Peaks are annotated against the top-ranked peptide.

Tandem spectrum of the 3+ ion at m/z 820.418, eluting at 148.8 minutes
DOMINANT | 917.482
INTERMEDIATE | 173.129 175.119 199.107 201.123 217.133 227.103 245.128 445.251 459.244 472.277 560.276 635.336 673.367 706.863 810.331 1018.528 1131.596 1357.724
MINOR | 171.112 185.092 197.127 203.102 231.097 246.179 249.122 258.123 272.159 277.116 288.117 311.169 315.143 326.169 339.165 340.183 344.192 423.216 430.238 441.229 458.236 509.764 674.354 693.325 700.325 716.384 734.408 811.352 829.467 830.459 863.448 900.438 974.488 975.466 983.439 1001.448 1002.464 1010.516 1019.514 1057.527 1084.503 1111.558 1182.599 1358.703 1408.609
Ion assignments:
175.119 → y1+
445.251 → y4+
560.276 → y5+
673.367 → y6+
917.482 → y8+
459.244 → y8++
1018.528 → y9+
509.764 → y9++
1131.596 → y10+
1357.724 → y12+
201.123 → b2+
272.159 → b3+
458.236 → b4+
900.438 → b7+
1084.503 → b9-H2O+
173.129 → a2+
171.112 → internal-TP-CO
185.092 → internal-TT-H2O
199.107 → internal-TP
203.102 → internal-TT
217.133 → internal-PF-CO
227.103 → internal-PE
245.128 → internal-PF
258.123 → internal-AW
315.143 → internal-WQ
340.183 → internal-PEI
ID: SLAWWQQTTPEITPFLDAAQR [almost certain]
Chemical formula: C113H167N29O33; Calculated mass: 2458.2281 Da; Share of listed intensity explained: 60%; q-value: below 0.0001; Residues the ladder does not order: S1-L2, W5-Q7, P10-E11, P14-F15, A18-Q20
Likely also present: TEGVADDELAFEATFEVYPEVK/3 at m/z 820.39, with b2+ 231.097, y2+ 246.179, b3+ 288.117, y4+ 472.277, y5+ 635.336, y6+ 734.408, y7+ 863.448, y8+ 1010.516, y9+ 1111.558, y10+ 1182.599

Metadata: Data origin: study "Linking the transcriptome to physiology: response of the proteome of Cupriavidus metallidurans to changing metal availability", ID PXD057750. Organism of origin: Cupriavidus metallidurans CH34. Sample conditions: medium: Tris-buffered mineral salt medium with sodium gluconate. Enzyme used for proteolysis: trypsin. Instrument: Orbitrap Exploris 480; fragmentation: HCD.